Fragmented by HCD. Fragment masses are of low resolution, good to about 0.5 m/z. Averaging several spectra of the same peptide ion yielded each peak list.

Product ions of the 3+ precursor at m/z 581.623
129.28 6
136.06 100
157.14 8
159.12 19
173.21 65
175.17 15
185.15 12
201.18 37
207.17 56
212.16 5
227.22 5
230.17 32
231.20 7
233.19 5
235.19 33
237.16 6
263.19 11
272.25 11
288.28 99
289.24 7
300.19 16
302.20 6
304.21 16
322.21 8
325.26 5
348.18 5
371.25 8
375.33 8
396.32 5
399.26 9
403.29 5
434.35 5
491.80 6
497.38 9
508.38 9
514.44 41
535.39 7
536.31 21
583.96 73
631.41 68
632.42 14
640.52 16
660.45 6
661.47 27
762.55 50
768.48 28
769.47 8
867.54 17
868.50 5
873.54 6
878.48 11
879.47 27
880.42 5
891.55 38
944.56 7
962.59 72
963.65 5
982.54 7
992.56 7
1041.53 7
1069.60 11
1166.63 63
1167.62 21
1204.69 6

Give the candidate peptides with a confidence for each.
AYSAALPSDVHPMDLR [0.99]

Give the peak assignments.
y_1 +R: 175.17
y_2 +L: 288.28
y_3 +D: 403.29
y_5 +PM: 631.41
y_6 +H: 768.48
y_7 +V: 867.54
y_7^2: 434.35
y_8 +D: 982.54
y_8^2: 491.80
y_9 +S: 1069.60
y_9^2: 535.39
y_10 +P: 1166.63
y_10^2: 583.96
y_11^2 +L: 640.52
b_2 +AY: 235.19
b_3 +S: 322.21
y_1-H2O: 157.14
b_3-H2O: 304.21
b_4-H2O: 375.33
a_2: 207.17
Imm-Y: 136.06
y_5 iso1: 632.42
y_6 iso1: 769.47
y_7 iso1: 868.50
y_10 iso1: 1167.62

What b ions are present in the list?
b2 and b3.

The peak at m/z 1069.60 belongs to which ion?
Assignment for m/z 1069.60: y_9, i.e. the last 9 residues (SDVHPMDLR), charge 1+.

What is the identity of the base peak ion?
You are looking at Imm-Y at m/z 136.06, which corresponds to the immonium ion of tyrosine.

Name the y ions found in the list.
y1, y2, y3, y5, y6, y7, y8, y9, y10 and y11.